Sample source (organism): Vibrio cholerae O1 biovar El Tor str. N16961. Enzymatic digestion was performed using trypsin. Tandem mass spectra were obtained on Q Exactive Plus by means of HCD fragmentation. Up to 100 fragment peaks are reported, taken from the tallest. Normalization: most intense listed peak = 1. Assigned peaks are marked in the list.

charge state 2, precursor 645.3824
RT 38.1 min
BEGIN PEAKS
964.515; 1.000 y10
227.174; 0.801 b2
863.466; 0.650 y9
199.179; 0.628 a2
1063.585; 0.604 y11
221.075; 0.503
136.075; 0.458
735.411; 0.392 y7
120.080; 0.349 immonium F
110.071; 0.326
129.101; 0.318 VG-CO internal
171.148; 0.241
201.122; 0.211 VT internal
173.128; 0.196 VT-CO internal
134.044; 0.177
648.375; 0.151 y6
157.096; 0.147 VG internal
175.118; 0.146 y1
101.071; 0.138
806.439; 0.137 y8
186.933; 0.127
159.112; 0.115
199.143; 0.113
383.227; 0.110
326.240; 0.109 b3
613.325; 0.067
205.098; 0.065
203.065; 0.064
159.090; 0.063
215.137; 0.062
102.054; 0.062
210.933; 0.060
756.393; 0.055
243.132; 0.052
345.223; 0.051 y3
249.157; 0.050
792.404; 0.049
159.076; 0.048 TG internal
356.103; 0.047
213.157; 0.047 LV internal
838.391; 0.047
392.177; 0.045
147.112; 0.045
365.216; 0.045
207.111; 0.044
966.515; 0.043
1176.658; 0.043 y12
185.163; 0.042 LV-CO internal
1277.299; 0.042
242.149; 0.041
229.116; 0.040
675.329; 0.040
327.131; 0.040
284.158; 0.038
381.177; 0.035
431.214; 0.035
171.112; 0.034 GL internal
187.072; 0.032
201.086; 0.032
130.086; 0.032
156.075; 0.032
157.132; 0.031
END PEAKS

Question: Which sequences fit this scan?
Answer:
#1 ILVTGASGFVGLR 99%

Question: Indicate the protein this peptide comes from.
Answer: UDP-glucose 4-epimerase (VC_0262, Q9KV94), residues 11 to 23.

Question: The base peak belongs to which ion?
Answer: The annotation at m/z 964.515 is y10, which stands for the last 10 residues (TGASGFVGLR), charge 1+.

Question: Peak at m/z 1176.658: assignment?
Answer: Ion y12 is the peak at m/z 1176.658: the last 12 residues (LVTGASGFVGLR), charge 1+.